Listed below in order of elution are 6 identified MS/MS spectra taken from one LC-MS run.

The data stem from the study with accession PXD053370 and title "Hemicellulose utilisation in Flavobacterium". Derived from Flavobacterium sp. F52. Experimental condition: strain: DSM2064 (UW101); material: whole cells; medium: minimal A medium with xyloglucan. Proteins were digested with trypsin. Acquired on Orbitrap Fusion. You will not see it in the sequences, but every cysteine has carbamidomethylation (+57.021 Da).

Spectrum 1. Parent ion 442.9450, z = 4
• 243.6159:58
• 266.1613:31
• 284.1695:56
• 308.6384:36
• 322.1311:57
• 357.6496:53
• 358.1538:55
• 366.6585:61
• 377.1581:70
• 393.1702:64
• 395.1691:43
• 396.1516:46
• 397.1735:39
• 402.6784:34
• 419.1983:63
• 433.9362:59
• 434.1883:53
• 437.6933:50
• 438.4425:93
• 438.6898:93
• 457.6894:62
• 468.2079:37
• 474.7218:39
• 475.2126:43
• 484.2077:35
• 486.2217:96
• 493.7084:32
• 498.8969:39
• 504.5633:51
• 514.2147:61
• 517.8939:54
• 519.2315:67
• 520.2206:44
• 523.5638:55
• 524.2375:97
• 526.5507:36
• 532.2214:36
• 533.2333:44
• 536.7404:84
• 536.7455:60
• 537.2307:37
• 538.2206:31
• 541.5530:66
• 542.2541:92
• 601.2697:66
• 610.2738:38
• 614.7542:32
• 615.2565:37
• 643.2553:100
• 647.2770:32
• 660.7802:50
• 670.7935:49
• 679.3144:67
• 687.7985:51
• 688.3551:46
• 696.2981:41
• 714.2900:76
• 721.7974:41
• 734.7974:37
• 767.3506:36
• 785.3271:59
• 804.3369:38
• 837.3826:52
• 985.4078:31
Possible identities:
1. EAGHHEAAEASHEEHK, confident
Fragment assignments:
• 243.6159:58 (?)
• 266.1613:31 (y2-H2O)
• 284.1695:56 (y2)
• 308.6384:36 (?)
• 322.1311:57 (b6-H2O(2+))
• 357.6496:53 (b7-H2O(2+))
• 358.1538:55 (?)
• 366.6585:61 (b7(2+))
• 377.1581:70 (b4-H2O)
• 393.1702:64 (b8-H2O(2+))
• 395.1691:43 (b4)
• 396.1516:46 (HEE internal)
• 397.1735:39 (?)
• 402.6784:34 (?)
• 419.1983:63 (y7(2+))
• 433.9362:59 (?)
• 434.1883:53 (?)
• 437.6933:50 (?)
• 438.4425:93 (precursor-H2O(4+))
• 438.6898:93 (precursor-NH3(4+))
• 457.6894:62 (b9-H2O(2+))
• 468.2079:37 (?)
• 474.7218:39 (?)
• 475.2126:43 (y8-NH3(2+))
• 484.2077:35 (?)
• 486.2217:96 (?)
• 493.7084:32 (?)
• 498.8969:39 (?)
• 504.5633:51 (y13(3+))
• 514.2147:61 (b5-H2O)
• 517.8939:54 (?)
• 519.2315:67 (y9(2+))
• 520.2206:44 (?)
• 523.5638:55 (y14(3+))
• 524.2375:97 (y4-H2O)
• 526.5507:36 (?)
• 532.2214:36 (b5)
• 533.2333:44 (?)
• 536.7404:84 (?)
• 536.7455:60 (?)
• 537.2307:37 (?)
• 538.2206:31 (?)
• 541.5530:66 (b15(3+))
• 542.2541:92 (y4)
• 601.2697:66 (?)
• 610.2738:38 (y11-H2O(2+))
• 614.7542:32 (?)
• 615.2565:37 (?)
• 643.2553:100 (b6-H2O)
• 647.2770:32 (?)
• 660.7802:50 (?)
• 670.7935:49 (?)
• 679.3144:67 (y5)
• 687.7985:51 (y12(2+))
• 688.3551:46 (?)
• 696.2981:41 (?)
• 714.2900:76 (b7-H2O)
• 721.7974:41 (?)
• 734.7974:37 (?)
• 767.3506:36 (?)
• 785.3271:59 (b8-H2O)
• 804.3369:38 (?)
• 837.3826:52 (y7)
• 985.4078:31 (b10-H2O)

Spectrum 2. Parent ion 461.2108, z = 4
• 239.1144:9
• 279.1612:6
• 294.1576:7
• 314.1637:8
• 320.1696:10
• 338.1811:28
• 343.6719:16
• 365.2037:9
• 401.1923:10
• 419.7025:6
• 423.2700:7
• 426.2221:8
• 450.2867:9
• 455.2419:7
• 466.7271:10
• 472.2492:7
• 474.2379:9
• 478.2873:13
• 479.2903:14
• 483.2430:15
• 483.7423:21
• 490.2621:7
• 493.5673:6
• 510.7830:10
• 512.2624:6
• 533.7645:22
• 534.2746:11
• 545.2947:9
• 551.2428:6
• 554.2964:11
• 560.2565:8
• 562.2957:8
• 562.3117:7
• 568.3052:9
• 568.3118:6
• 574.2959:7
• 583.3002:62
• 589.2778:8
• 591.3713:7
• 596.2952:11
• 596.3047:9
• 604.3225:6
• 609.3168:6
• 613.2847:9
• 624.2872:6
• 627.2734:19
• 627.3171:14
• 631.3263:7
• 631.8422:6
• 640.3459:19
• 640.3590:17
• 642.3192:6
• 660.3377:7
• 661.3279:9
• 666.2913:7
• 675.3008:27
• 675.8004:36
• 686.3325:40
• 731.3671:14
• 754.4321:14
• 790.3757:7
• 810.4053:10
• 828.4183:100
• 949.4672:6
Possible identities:
1. YSNKPADENHPYGHGR, fairly confident
Fragment assignments:
• 239.1144:9 (?)
• 279.1612:6 (?)
• 294.1576:7 (?)
• 314.1637:8 (?)
• 320.1696:10 (?)
• 338.1811:28 (?)
• 343.6719:16 (y6(2+))
• 365.2037:9 (?)
• 401.1923:10 (?)
• 419.7025:6 (?)
• 423.2700:7 (?)
• 426.2221:8 (y4)
• 450.2867:9 (?)
• 455.2419:7 (?)
• 466.7271:10 (?)
• 472.2492:7 (?)
• 474.2379:9 (?)
• 478.2873:13 (?)
• 479.2903:14 (?)
• 483.2430:15 (?)
• 483.7423:21 (?)
• 490.2621:7 (?)
• 493.5673:6 (?)
• 510.7830:10 (?)
• 512.2624:6 (?)
• 533.7645:22 (?)
• 534.2746:11 (?)
• 545.2947:9 (?)
• 551.2428:6 (?)
• 554.2964:11 (?)
• 560.2565:8 (y15(3+))
• 562.2957:8 (?)
• 562.3117:7 (?)
• 568.3052:9 (?)
• 568.3118:6 (?)
• 574.2959:7 (?)
• 583.3002:62 (?)
• 589.2778:8 (y5)
• 591.3713:7 (?)
• 596.2952:11 (?)
• 596.3047:9 (?)
• 604.3225:6 (?)
• 609.3168:6 (?)
• 613.2847:9 (?)
• 624.2872:6 (?)
• 627.2734:19 (b11(2+))
• 627.3171:14 (?)
• 631.3263:7 (?)
• 631.8422:6 (?)
• 640.3459:19 (?)
• 640.3590:17 (?)
• 642.3192:6 (?)
• 660.3377:7 (?)
• 661.3279:9 (b6)
• 666.2913:7 (y12-H2O(2+))
• 675.3008:27 (y12(2+))
• 675.8004:36 (y12(2+) isotope)
• 686.3325:40 (y6)
• 731.3671:14 (?)
• 754.4321:14 (?)
• 790.3757:7 (?)
• 810.4053:10 (?)
• 828.4183:100 (?)
• 949.4672:6 (?)
Looks chimeric with: RHAILYHQSQK, charge 3, m/z 460.92; its peaks: b3 = 365.2037 | b4 = 478.2873 | y4 = 490.2621 | b5 = 591.3713 | y5 = 627.3171 | b6 = 754.4321 | y6 = 790.3757

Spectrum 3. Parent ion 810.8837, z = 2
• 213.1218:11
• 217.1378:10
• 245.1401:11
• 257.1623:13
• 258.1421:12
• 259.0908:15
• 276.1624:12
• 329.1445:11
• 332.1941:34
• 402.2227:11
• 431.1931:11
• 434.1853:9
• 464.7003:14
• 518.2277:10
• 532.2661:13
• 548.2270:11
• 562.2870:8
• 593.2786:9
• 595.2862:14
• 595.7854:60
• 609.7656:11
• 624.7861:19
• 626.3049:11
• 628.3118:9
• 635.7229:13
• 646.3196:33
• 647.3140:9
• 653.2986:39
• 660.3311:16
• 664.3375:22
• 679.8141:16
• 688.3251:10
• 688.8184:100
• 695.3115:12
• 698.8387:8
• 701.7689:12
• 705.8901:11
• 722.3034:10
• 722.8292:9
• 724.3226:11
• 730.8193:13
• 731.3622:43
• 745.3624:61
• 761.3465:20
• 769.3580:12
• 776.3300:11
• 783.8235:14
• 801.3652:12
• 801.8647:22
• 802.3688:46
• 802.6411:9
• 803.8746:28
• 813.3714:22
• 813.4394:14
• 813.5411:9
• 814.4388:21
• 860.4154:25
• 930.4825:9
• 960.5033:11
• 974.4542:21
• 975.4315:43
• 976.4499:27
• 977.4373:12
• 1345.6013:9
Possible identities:
1. MIADSKNEAQEAGQK isolated at M+1, fairly confident
Fragment assignments:
• 213.1218:11 (?)
• 217.1378:10 (a2)
• 245.1401:11 (?)
• 257.1623:13 (y2-H2O)
• 258.1421:12 (y2-NH3)
• 259.0908:15 (?)
• 276.1624:12 (?)
• 329.1445:11 (EAQ internal)
• 332.1941:34 (y3)
• 402.2227:11 (?)
• 431.1931:11 (b4)
• 434.1853:9 (?)
• 464.7003:14 (?)
• 518.2277:10 (b5)
• 532.2661:13 (y5)
• 548.2270:11 (?)
• 562.2870:8 (?)
• 593.2786:9 (?)
• 595.2862:14 (y11(2+))
• 595.7854:60 (y11(2+) isotope)
• 609.7656:11 (?)
• 624.7861:19 (?)
• 626.3049:11 (?)
• 628.3118:9 (b6-H2O)
• 635.7229:13 (?)
• 646.3196:33 (b6)
• 647.3140:9 (?)
• 653.2986:39 (?)
• 660.3311:16 (y6)
• 664.3375:22 (?)
• 679.8141:16 (y13-NH3(2+))
• 688.3251:10 (y13(2+))
• 688.8184:100 (?)
• 695.3115:12 (?)
• 698.8387:8 (?)
• 701.7689:12 (?)
• 705.8901:11 (?)
• 722.3034:10 (?)
• 722.8292:9 (?)
• 724.3226:11 (?)
• 730.8193:13 (?)
• 731.3622:43 (y7)
• 745.3624:61 (?)
• 761.3465:20 (?)
• 769.3580:12 (?)
• 776.3300:11 (?)
• 783.8235:14 (?)
• 801.3652:12 (?)
• 801.8647:22 (precursor-NH3(2+))
• 802.3688:46 (precursor-NH3(2+) isotope)
• 802.6411:9 (?)
• 803.8746:28 (?)
• 813.3714:22 (?)
• 813.4394:14 (?)
• 813.5411:9 (?)
• 814.4388:21 (?)
• 860.4154:25 (y8)
• 930.4825:9 (?)
• 960.5033:11 (?)
• 974.4542:21 (y9)
• 975.4315:43 (?)
• 976.4499:27 (?)
• 977.4373:12 (?)
• 1345.6013:9 (b13)

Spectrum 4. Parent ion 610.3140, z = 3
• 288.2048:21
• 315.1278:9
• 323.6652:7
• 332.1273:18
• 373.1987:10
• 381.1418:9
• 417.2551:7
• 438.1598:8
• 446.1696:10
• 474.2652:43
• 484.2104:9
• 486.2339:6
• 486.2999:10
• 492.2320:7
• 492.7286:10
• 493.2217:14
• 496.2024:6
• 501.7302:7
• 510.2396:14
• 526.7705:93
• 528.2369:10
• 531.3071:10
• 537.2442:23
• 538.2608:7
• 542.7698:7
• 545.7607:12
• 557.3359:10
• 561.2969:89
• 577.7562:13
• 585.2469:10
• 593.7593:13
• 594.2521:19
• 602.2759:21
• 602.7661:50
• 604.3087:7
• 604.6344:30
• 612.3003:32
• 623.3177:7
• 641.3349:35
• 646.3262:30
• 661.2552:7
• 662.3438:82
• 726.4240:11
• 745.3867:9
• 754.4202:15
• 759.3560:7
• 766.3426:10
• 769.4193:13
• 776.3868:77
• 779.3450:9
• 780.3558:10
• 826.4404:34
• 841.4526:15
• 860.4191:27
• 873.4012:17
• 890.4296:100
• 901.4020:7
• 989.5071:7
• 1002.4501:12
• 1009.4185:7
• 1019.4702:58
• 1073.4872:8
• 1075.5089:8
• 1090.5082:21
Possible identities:
1. LRNEQLSQDVDNKNR, confident
Fragment assignments:
• 288.2048:21 (?)
• 315.1278:9 (?)
• 323.6652:7 (y5(2+))
• 332.1273:18 (?)
• 373.1987:10 (y6(2+))
• 381.1418:9 (?)
• 417.2551:7 (y3)
• 438.1598:8 (?)
• 446.1696:10 (?)
• 474.2652:43 (?)
• 484.2104:9 (?)
• 486.2339:6 (y8-NH3(2+))
• 486.2999:10 (?)
• 492.2320:7 (?)
• 492.7286:10 (?)
• 493.2217:14 (?)
• 496.2024:6 (?)
• 501.7302:7 (?)
• 510.2396:14 (?)
• 526.7705:93 (?)
• 528.2369:10 (?)
• 531.3071:10 (y4)
• 537.2442:23 (?)
• 538.2608:7 (y9(2+))
• 542.7698:7 (b9(2+))
• 545.7607:12 (?)
• 557.3359:10 (?)
• 561.2969:89 (?)
• 577.7562:13 (?)
• 585.2469:10 (?)
• 593.7593:13 (?)
• 594.2521:19 (?)
• 602.2759:21 (?)
• 602.7661:50 (?)
• 604.3087:7 (precursor-H2O(3+))
• 604.6344:30 (precursor-NH3(3+))
• 612.3003:32 (?)
• 623.3177:7 (b5-H2O)
• 641.3349:35 (b5)
• 646.3262:30 (y5)
• 661.2552:7 (?)
• 662.3438:82 (?)
• 726.4240:11 (a6)
• 745.3867:9 (y6)
• 754.4202:15 (b6)
• 759.3560:7 (?)
• 766.3426:10 (?)
• 769.4193:13 (?)
• 776.3868:77 (?)
• 779.3450:9 (?)
• 780.3558:10 (?)
• 826.4404:34 (?)
• 841.4526:15 (b7)
• 860.4191:27 (y7)
• 873.4012:17 (?)
• 890.4296:100 (?)
• 901.4020:7 (?)
• 989.5071:7 (?)
• 1002.4501:12 (?)
• 1009.4185:7 (?)
• 1019.4702:58 (?)
• 1073.4872:8 (?)
• 1075.5089:8 (y9)
• 1090.5082:21 (?)
Looks chimeric with: MAENNTSGEIR, charge 2, m/z 611.28; its peaks: b3 = 332.1273 | b4 = 446.1696 | y4 = 474.2652 | y5 = 561.2969 | b6 = 661.2552 | y6 = 662.3438 | y7 = 776.3868 | y8 = 890.4296 | y9 = 1019.4702 | y10 = 1090.5082

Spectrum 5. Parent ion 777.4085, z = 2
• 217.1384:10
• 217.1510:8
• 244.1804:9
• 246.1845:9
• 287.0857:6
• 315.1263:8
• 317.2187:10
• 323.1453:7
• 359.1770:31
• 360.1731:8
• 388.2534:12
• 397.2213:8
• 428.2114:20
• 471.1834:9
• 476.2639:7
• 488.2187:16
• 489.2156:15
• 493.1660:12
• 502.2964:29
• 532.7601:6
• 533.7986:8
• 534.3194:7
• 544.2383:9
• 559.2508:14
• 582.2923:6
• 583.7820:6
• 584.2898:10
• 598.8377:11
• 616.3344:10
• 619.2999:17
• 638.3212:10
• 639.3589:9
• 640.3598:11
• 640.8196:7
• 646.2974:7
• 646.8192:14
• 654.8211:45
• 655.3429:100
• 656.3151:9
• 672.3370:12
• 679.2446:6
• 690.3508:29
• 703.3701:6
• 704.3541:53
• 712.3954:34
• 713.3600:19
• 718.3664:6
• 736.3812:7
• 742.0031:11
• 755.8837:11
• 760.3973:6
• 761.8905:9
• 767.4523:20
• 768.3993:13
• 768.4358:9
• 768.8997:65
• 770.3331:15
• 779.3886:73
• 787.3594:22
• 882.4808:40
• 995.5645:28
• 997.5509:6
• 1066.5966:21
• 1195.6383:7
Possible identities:
1. MINEALDKHNAAVK, confident
Fragment assignments:
• 217.1384:10 (a2)
• 217.1510:8 (?)
• 244.1804:9 (?)
• 246.1845:9 (y2)
• 287.0857:6 (?)
• 315.1263:8 (NEA internal)
• 317.2187:10 (y3)
• 323.1453:7 (HNA internal)
• 359.1770:31 (b3)
• 360.1731:8 (?)
• 388.2534:12 (y4)
• 397.2213:8 (?)
• 428.2114:20 (INEA internal)
• 471.1834:9 (b4-NH3)
• 476.2639:7 (?)
• 488.2187:16 (b4)
• 489.2156:15 (?)
• 493.1660:12 (?)
• 502.2964:29 (y5)
• 532.7601:6 (?)
• 533.7986:8 (y10(2+))
• 534.3194:7 (?)
• 544.2383:9 (?)
• 559.2508:14 (b5)
• 582.2923:6 (?)
• 583.7820:6 (b10(2+))
• 584.2898:10 (?)
• 598.8377:11 (?)
• 616.3344:10 (?)
• 619.2999:17 (b11(2+))
• 638.3212:10 (?)
• 639.3589:9 (y6)
• 640.3598:11 (?)
• 640.8196:7 (?)
• 646.2974:7 (b12-NH3(2+))
• 646.8192:14 (?)
• 654.8211:45 (b12(2+))
• 655.3429:100 (y12(2+))
• 656.3151:9 (?)
• 672.3370:12 (b6)
• 679.2446:6 (?)
• 690.3508:29 (?)
• 703.3701:6 (y13-NH3(2+))
• 704.3541:53 (b13(2+))
• 712.3954:34 (?)
• 713.3600:19 (?)
• 718.3664:6 (?)
• 736.3812:7 (?)
• 742.0031:11 (?)
• 755.8837:11 (?)
• 760.3973:6 (?)
• 761.8905:9 (?)
• 767.4523:20 (y7)
• 768.3993:13 (precursor-H2O(2+))
• 768.4358:9 (?)
• 768.8997:65 (precursor-NH3(2+))
• 770.3331:15 (b7-NH3)
• 779.3886:73 (?)
• 787.3594:22 (b7)
• 882.4808:40 (y8)
• 995.5645:28 (y9)
• 997.5509:6 (?)
• 1066.5966:21 (y10)
• 1195.6383:7 (y11)

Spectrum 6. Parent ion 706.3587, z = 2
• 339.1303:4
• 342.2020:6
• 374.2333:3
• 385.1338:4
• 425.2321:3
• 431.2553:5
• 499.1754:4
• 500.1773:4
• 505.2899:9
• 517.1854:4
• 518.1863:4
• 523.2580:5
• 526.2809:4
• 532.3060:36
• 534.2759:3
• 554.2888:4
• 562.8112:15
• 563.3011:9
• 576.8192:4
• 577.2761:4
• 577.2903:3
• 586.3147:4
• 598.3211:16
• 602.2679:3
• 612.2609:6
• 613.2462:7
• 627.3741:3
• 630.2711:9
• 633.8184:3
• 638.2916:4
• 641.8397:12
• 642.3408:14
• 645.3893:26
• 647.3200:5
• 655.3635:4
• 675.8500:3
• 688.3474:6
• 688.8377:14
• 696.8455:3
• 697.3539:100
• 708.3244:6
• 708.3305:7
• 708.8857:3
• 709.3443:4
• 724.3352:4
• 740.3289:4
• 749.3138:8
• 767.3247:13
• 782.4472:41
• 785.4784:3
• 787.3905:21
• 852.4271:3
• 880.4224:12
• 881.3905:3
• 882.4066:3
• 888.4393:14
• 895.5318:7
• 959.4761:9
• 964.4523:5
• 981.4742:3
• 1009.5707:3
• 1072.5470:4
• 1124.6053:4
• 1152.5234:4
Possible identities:
1. ESADNLHITGNIK, confident
Fragment assignments:
• 339.1303:4 (?)
• 342.2020:6 (?)
• 374.2333:3 (y3)
• 385.1338:4 (b4-H2O)
• 425.2321:3 (?)
• 431.2553:5 (y4)
• 499.1754:4 (b5-H2O)
• 500.1773:4 (?)
• 505.2899:9 (y9(2+))
• 517.1854:4 (b5)
• 518.1863:4 (?)
• 523.2580:5 (?)
• 526.2809:4 (?)
• 532.3060:36 (y5)
• 534.2759:3 (?)
• 554.2888:4 (y10-NH3(2+))
• 562.8112:15 (y10(2+))
• 563.3011:9 (?)
• 576.8192:4 (?)
• 577.2761:4 (?)
• 577.2903:3 (?)
• 586.3147:4 (?)
• 598.3211:16 (y11(2+))
• 602.2679:3 (?)
• 612.2609:6 (b6-H2O)
• 613.2462:7 (b6-NH3)
• 627.3741:3 (y6-H2O)
• 630.2711:9 (b6)
• 633.8184:3 (?)
• 638.2916:4 (?)
• 641.8397:12 (y12(2+))
• 642.3408:14 (y12(2+) isotope)
• 645.3893:26 (y6)
• 647.3200:5 (?)
• 655.3635:4 (?)
• 675.8500:3 (?)
• 688.3474:6 (?)
• 688.8377:14 (?)
• 696.8455:3 (?)
• 697.3539:100 (precursor-H2O(2+))
• 708.3244:6 (?)
• 708.3305:7 (?)
• 708.8857:3 (?)
• 709.3443:4 (?)
• 724.3352:4 (?)
• 740.3289:4 (?)
• 749.3138:8 (b7-H2O)
• 767.3247:13 (b7)
• 782.4472:41 (y7)
• 785.4784:3 (?)
• 787.3905:21 (?)
• 852.4271:3 (?)
• 880.4224:12 (b8)
• 881.3905:3 (?)
• 882.4066:3 (?)
• 888.4393:14 (?)
• 895.5318:7 (y8)
• 959.4761:9 (?)
• 964.4523:5 (?)
• 981.4742:3 (b9)
• 1009.5707:3 (y9)
• 1072.5470:4 (?)
• 1124.6053:4 (y10)
• 1152.5234:4 (b11)